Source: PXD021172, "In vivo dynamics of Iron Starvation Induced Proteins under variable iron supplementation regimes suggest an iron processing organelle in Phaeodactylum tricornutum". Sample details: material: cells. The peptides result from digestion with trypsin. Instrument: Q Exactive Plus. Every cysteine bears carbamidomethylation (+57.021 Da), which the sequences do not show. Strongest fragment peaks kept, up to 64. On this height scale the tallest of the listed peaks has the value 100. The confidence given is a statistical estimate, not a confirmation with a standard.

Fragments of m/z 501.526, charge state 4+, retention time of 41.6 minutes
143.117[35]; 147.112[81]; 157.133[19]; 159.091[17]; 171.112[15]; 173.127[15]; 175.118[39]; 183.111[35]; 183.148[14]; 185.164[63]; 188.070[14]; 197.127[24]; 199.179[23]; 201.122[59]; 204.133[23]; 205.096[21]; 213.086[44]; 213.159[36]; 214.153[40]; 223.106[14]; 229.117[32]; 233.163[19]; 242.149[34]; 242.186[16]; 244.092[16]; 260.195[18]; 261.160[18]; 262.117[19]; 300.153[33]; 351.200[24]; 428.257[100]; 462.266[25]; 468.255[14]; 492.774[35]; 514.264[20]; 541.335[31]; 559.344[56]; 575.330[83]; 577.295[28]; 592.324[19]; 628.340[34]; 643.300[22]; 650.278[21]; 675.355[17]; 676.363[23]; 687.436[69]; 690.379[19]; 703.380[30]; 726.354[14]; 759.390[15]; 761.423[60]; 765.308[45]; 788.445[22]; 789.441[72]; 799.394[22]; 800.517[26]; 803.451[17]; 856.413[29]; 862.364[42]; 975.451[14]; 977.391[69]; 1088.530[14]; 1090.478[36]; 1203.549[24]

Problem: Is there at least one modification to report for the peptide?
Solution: None.

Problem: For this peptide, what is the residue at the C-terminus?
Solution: Lysine (K)

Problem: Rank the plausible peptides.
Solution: LDSYRENPDLIKGELLK
Conf.: 0.99

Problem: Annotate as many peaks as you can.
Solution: 147.11 y1, 260.20 y2, 559.34 y5, 687.44 y6, 800.52 y7, 592.32 y15^3, 229.12 b2, 975.45 b8, 1090.48 b9, 1203.55 b10, 242.19 y2-18, 541.34 y5-18, 201.12 a2, 300.15 int GEL

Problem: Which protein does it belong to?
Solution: Uncharacterized protein (PHATRDRAFT_31834, B7FPH1), residues 110 to 126.

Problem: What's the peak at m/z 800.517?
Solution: The signal at m/z 800.517 corresponds to y7, namely the last 7 residues (IKGELLK), charge 1+.